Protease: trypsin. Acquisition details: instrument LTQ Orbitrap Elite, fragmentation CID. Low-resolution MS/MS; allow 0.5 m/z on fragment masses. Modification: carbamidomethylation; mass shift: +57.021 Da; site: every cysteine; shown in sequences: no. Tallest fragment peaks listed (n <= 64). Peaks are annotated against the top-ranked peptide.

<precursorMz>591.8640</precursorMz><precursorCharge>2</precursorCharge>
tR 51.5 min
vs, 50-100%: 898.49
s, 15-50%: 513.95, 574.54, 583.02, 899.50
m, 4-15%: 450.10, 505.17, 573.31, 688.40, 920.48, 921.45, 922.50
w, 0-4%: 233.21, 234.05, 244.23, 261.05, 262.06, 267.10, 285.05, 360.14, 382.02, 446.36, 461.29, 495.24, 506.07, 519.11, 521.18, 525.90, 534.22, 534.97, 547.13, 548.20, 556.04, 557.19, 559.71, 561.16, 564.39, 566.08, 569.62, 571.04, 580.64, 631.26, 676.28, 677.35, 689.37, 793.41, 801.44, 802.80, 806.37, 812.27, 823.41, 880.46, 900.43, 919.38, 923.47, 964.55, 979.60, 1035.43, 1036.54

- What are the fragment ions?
  y3+ +GGK 261.05, y5+ +TV 461.29, y6+ +I 574.54, y7+ +G 631.26, y8+ +G 688.40, y9+ +L 801.44, y10+ +P 898.49, y11++ +K 513.95, b10+ 922.50, y6-NH3+ 557.19, b9-NH3+ 806.37, parent-H2O++ 583.02, y8+ isotope 689.37, y10+ isotope 899.50, b10+ isotope 923.47

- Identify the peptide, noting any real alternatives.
  GVKPLGGITVGGK, almost certain, 99%